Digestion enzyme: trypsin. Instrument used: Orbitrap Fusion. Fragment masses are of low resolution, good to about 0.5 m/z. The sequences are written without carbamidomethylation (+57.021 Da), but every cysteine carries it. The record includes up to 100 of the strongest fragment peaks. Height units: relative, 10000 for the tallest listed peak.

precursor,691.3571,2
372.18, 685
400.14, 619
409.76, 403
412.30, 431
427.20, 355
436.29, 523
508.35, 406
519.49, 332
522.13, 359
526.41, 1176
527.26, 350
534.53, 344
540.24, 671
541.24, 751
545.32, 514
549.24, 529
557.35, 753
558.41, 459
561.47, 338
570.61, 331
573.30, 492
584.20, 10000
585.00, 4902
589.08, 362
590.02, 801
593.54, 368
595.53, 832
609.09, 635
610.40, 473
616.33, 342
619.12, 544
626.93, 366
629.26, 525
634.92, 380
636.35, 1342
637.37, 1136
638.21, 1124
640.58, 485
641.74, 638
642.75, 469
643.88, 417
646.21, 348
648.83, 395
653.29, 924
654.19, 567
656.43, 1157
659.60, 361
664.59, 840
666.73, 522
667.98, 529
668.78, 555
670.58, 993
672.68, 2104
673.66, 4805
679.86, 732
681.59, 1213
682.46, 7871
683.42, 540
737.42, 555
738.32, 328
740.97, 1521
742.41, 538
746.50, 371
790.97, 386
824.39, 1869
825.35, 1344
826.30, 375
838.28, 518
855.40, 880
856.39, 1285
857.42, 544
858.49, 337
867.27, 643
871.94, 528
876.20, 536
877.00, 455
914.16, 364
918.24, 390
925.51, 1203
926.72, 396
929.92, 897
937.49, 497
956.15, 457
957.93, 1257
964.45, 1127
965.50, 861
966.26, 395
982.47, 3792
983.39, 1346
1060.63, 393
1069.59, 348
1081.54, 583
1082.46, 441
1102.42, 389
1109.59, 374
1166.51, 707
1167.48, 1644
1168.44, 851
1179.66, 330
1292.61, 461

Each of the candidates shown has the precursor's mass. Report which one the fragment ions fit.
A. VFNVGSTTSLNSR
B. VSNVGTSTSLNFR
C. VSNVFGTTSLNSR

Which one? B, VSNVGTSTSLNFR. The b and y ions that match come to 1 for A, 15 for B and 5 for C.

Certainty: 0.99
Assigned peaks:
a4+: 372.18
b4+: 400.14
y3+: 436.29
b6-H2O+: 540.24
y4+: 549.24
y5+: 636.35
parent-H2O++: 682.46
y6+: 737.42
y6+ isotope: 738.32
b8+: 746.50
y7+: 824.39
y8+: 925.51
y9-H2O+: 964.45
y9-H2O+ isotope: 965.50
y9+: 982.47
y9+ isotope: 983.39
b11+: 1060.63
y10+: 1081.54
y10+ isotope: 1082.46